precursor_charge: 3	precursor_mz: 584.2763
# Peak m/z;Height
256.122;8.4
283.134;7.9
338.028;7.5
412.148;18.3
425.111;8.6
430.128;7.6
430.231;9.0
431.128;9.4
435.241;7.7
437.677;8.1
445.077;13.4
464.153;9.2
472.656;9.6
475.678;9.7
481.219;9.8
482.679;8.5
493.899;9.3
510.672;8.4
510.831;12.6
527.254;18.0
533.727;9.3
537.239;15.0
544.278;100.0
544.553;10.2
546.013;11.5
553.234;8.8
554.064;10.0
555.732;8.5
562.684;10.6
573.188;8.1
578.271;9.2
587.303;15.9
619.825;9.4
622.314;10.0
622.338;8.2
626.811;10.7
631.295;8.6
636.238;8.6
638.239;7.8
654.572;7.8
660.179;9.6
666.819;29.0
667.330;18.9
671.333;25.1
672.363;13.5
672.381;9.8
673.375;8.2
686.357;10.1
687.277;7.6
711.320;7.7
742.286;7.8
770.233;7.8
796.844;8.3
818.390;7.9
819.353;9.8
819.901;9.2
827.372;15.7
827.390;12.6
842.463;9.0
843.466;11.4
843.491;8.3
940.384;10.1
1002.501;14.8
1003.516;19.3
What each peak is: 544.278 y5 | 672.381 y6 | 842.463 y8 | 1002.501 y9 | 666.819 y12(2+) | 827.390 y15(2+) | 636.238 b6 | 527.254 y5-17 | 818.390 y15-18(2+) | 578.271 p-18(3+)
Rank 1: PSSFC[+57.0215]GIC[+57.0215]GLKPTGNR [90%]
Mods: carbamidomethylation on C5 and carbamidomethylation on C8
Calculated mass: 1749.8291 Da
Matched intensity: 28%
Cleavages seen: 7 of 15
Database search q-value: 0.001

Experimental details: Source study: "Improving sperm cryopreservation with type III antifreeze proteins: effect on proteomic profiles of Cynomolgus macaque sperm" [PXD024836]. Conditions of this sample: organism: Macaca fascicularis; material: sperm. The proteins were cleaved with trypsin. The instrument was timsTOF Pro.